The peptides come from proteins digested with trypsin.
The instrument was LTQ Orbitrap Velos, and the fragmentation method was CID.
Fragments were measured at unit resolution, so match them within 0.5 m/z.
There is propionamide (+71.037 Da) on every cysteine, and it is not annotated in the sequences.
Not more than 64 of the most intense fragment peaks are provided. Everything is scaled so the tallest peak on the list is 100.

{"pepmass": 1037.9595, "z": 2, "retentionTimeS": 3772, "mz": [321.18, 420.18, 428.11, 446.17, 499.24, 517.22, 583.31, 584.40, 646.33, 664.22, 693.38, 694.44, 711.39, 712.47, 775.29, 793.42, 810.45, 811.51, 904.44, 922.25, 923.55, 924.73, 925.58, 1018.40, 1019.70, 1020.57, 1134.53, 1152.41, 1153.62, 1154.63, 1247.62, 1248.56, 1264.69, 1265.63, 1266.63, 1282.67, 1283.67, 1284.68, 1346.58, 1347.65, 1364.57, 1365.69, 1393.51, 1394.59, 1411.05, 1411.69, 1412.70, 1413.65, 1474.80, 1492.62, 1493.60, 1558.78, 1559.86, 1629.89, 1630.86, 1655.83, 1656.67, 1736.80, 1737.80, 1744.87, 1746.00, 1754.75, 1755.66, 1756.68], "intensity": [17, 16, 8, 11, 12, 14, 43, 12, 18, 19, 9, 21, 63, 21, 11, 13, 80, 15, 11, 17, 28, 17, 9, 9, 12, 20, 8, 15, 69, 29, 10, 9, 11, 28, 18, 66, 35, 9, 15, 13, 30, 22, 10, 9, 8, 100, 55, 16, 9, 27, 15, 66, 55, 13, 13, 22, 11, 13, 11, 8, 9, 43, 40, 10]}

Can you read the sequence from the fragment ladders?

Precursor record: m/z 1037.9595 | charge 2+ | neutral mass 2073.904 Da.

The y series goes from the C-terminus, and its starting value is water plus a proton (19.018):
y? 321.18: +302.16 = a gap, perhaps C(+71.04) + K/Q
y? 420.18: +99.00 = V
y? 583.31: +163.13 = Y
y? 711.39: +128.08 = K/Q
y? 810.45: +99.06 = V
y? 923.55: +113.10 = L/I
y? 1153.62: +230.07 = a gap, perhaps D + D, or E + T, or M + V
y? 1282.67: +129.05 = E
y? 1411.69: +129.02 = E
y? 1558.78: +147.09 = F
y? 1629.89: +71.11 = A
y? 1744.87: +114.98 = D
Delta (MH+ - last y): 330.04 = a gap, perhaps C(+71.04) + R

b ions in order from the N-terminus, measured from a proton (1.007):
b? 446.17: +445.16 = residues left unassigned
b? 517.22: +71.05 = A
b? 664.22: +147.00 = F
b? 922.25: +258.03 = a gap consistent with E + E
b? 1152.41: +230.16 = a gap, perhaps D + D, or E + T, or M + V
b? 1364.57: +212.16 = a gap, perhaps D + P, or L/I + V
b? 1492.62: +128.05 = K/Q
b? 1655.83: +163.21 = Y
b? 1754.75: +98.92 = V
The gap from the last b ion to the whole peptide (MH+, less water) is 302.15, which corresponds to a gap, perhaps C(+71.04) + K/Q

Reading, N- to C-terminus: [330.04 Da]DAFEE[230.16 Da]LV(K/Q)YV[302.16 Da] (unresolved stretches are given as masses). L stands for leucine or isoleucine, which have the same mass.

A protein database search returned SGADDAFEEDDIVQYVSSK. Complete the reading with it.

Gap 330.04 -> SGAD (330.118)
Gap 230.16 -> DD (230.054)
Gap 302.16 -> SSK (302.159)
Its calculated mass is 2073.901 Da, and the precursor gives 2073.904.

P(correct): 0.99
Peak annotations:
321.18 → y3+
420.18 → y4+
583.31 → y5+
711.39 → y6+
810.45 → y7+
923.55 → y8+
1153.62 → y10+
1282.67 → y11+
1411.69 → y12+
1558.78 → y13+
1629.89 → y14+
1744.87 → y15+
446.17 → b5+
517.22 → b6+
664.22 → b7+
922.25 → b9+
1152.41 → b11+
1364.57 → b13+
1492.62 → b14+
1655.83 → b15+
1754.75 → b16+
693.38 → y6-H2O+
694.44 → y6-NH3+
1020.57 → y9-H2O+
1264.69 → y11-H2O+
428.11 → b5-H2O+
499.24 → b6-H2O+
646.33 → b7-H2O+
775.29 → b8-H2O+
904.44 → b9-H2O+
1134.53 → b11-H2O+
1346.58 → b13-H2O+
1736.80 → b16-H2O+
793.42 → b8+ or y7-NH3+
1265.63 → y11-NH3+ or b12+
584.40 → y5+ iso1
712.47 → y6+ iso1
811.51 → y7+ iso1
924.73 → y8+ iso1
1154.63 → y10+ iso1
1283.67 → y11+ iso1
1347.65 → b13-H2O+ iso1
1365.69 → b13+ iso1
1412.70 → y12+ iso1
1493.60 → b14+ iso1
1559.86 → y13+ iso1
1630.86 → y14+ iso1
1656.67 → b15+ iso1
1737.80 → b16-H2O+ iso1
1746.00 → y15+ iso1
1755.66 → b16+ iso1